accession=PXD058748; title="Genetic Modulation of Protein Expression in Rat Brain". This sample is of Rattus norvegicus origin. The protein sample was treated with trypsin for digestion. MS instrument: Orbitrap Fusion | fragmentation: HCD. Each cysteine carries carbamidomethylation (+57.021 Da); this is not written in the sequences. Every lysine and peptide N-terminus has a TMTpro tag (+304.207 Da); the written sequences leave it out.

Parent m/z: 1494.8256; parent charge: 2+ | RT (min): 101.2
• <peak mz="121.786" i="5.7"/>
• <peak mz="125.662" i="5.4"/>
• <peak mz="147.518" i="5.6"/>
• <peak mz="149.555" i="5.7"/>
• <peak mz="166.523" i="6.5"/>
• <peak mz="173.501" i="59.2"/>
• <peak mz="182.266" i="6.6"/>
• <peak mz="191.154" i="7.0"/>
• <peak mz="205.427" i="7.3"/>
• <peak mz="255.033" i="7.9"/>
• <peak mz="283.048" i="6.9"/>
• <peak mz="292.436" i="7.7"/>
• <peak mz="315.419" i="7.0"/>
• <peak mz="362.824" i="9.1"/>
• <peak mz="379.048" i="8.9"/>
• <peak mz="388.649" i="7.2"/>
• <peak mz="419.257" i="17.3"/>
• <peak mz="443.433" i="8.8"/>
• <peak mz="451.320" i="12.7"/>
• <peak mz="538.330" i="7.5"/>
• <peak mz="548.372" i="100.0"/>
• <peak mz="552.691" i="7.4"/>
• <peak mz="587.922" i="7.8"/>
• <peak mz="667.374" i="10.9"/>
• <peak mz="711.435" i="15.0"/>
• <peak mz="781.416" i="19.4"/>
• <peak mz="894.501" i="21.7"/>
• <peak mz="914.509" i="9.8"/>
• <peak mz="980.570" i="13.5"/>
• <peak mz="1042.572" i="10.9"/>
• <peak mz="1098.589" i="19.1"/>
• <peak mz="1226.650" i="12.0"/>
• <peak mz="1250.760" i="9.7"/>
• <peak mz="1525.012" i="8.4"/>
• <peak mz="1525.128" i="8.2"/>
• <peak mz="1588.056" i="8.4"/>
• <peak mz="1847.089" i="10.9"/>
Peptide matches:
  NFTNLFGQPLVCLLSPTAYPK (confidence 0.99)
Chemical formula: C127[13C]14H220N28[15N]4O36S | Calculated monoisotopic mass: 2987.6440 Da | From protein: Protein SCAI (Scai, A0A8I6GB80) | Residues: 444-464 | Species: Rattus norvegicus | Neutral mass: 2987.637 Da | Order taken from the database: F2-T3, F6-G7, P9-S15, P16-A18
Annotated peaks: 548.372 (y2) | 894.501 (b5) | 781.416 (b4) | 1098.589 (b7) | 419.257 (b1) | 711.435 (y3) | 980.570 (y6) | 451.320 (y1) | 1226.650 (b8) | 667.374 (b3) | 538.330 (a2)